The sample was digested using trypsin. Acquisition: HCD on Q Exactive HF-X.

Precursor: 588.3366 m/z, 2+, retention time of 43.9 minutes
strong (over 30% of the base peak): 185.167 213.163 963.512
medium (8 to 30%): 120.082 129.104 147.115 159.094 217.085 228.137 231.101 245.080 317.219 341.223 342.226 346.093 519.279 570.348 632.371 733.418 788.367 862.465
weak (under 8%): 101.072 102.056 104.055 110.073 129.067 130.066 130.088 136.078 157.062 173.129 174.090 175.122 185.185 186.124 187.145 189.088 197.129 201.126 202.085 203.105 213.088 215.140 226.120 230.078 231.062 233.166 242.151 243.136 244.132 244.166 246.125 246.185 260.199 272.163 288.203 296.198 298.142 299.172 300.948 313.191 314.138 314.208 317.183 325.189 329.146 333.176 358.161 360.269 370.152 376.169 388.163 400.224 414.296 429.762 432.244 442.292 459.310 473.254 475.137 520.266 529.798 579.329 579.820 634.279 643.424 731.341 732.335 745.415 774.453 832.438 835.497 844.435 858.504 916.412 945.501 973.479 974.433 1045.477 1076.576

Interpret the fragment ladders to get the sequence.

Taking the precursor at m/z 588.3366 with its charge of 2+, we get a neutral mass of 1174.659 Da.

Beginning at water plus a proton (19.018), read the y ions from the C-terminus:
y1 147.115: +128.097 = K
y2 260.199: +113.084 = L/I
y3 317.219: +57.020 = G
y4 432.244: +115.025 = a gap consistent with D
y5 519.279: +87.035 = S
y6 632.371: +113.092 = L/I
y7 733.418: +101.047 = T
y8 862.465: +129.047 = E
y9 963.512: +101.047 = T
Delta mass, final y ion to intact peptide (MH+): 212.15 = a gap consistent with L/I + V

b-ion ladder, read starting at the N-terminus, from a single proton (1.007):
b2 213.163: +212.156 = a gap consistent with L/I + V
b3 314.208: +101.045 = T

What the steps support is [212.156]TETLS[115.025]GLK; they leave the rest open. Leu and Ile weigh the same, so both are written L.

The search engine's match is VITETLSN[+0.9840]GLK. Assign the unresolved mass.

212.156: VI, 212.152 by calculation
115.025: N[+0.9840], 115.027 by calculation
Total: 1174.645 Da calculated, 1174.659 Da from the precursor.

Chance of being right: 99%
Ion assignments: 102.056 (immonium E), 129.104 (y1-H2O), 130.088 (y1-NH3), 147.115 (y1), 173.129 (int. LS-CO), 185.167 (a2), 187.145 (int. IT-CO), 197.129 (int. IT-H2O), 201.126 (int. LS), 203.105 (int. TE-CO), 213.088 (int. TE-H2O), 213.163 (b2), 215.140 (int. IT), 231.101 (int. TE), 260.199 (y2), 296.198 (b3-H2O), 314.208 (b3), 317.219 (y3), 432.244 (y4), 473.254 (y9-H2O++), 519.279 (y5), 529.798 (y10-H2O++), 579.329 (precursor-H2O++), 579.820 (precursor-NH3++), 632.371 (y6), 733.418 (y7), 844.435 (y8-H2O), 862.465 (y8), 945.501 (y9-H2O), 963.512 (y9), 1076.576 (y10)